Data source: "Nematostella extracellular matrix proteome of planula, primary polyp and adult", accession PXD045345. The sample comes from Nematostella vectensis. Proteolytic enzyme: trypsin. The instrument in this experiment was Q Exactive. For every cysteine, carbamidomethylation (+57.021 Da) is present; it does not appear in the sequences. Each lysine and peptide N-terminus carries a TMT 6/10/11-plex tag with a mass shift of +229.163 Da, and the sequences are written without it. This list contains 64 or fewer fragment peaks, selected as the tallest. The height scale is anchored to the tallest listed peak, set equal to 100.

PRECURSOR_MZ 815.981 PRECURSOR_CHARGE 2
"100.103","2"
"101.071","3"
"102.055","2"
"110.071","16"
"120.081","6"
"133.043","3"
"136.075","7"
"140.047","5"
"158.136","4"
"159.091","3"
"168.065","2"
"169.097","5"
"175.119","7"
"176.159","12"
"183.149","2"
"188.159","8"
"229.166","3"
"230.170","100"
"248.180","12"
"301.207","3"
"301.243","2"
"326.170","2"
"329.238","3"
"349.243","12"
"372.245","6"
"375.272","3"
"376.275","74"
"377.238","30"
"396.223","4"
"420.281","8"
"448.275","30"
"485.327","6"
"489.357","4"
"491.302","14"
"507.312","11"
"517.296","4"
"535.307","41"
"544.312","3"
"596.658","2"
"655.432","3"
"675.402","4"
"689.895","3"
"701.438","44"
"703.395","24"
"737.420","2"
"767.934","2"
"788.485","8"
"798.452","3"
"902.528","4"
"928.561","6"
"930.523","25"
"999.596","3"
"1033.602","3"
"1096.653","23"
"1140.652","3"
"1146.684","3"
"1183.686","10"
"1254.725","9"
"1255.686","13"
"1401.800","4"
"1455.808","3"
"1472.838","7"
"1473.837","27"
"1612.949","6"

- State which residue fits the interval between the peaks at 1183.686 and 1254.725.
  The observed gap, 71.039, agrees with the residue mass of alanine (A), 71.037.

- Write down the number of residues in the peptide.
  It contains 11 residues.

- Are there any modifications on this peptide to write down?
  No modifications to list.

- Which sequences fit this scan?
  #1 FASPAINPLDK (high, 99%)

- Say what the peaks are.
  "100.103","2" unassigned
"101.071","3" unassigned
"102.055","2" unassigned
"110.071","16" unassigned
"120.081","6" immonium F
"133.043","3" unassigned
"136.075","7" unassigned
"140.047","5" unassigned
"158.136","4" unassigned
"159.091","3" unassigned
"168.065","2" unassigned
"169.097","5" internal PA
"175.119","7" unassigned
"176.159","12" unassigned
"183.149","2" unassigned
"188.159","8" unassigned
"229.166","3" unassigned
"230.170","100" intact tag
"248.180","12" unassigned
"301.207","3" unassigned
"301.243","2" unassigned
"326.170","2" internal PLD
"329.238","3" unassigned
"349.243","12" a1
"372.245","6" unassigned
"375.272","3" unassigned
"376.275","74" y1
"377.238","30" b1
"396.223","4" internal PAIN
"420.281","8" a2
"448.275","30" b2
"485.327","6" unassigned
"489.357","4" unassigned
"491.302","14" y2
"507.312","11" a3
"517.296","4" b3-H2O
"535.307","41" b3
"544.312","3" unassigned
"596.658","2" unassigned
"655.432","3" unassigned
"675.402","4" a5
"689.895","3" unassigned
"701.438","44" y4
"703.395","24" b5
"737.420","2" unassigned
"767.934","2" unassigned
"788.485","8" unassigned
"798.452","3" y5-NH3
"902.528","4" a7
"928.561","6" y6
"930.523","25" b7
"999.596","3" y7
"1033.602","3" unassigned
"1096.653","23" y8
"1140.652","3" b9
"1146.684","3" unassigned
"1183.686","10" y9
"1254.725","9" y10
"1255.686","13" b10
"1401.800","4" unassigned
"1455.808","3" unassigned
"1472.838","7" unassigned
"1473.837","27" unassigned
"1612.949","6" unassigned

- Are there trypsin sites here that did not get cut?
  No.

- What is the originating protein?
  MAPEG family protein (NEMVEDRAFT_v1g97230, A7RXT9), residues 29 to 39.

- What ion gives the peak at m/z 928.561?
  m/z 928.561 = y6; the last 6 residues (INPLDK), charge 1+.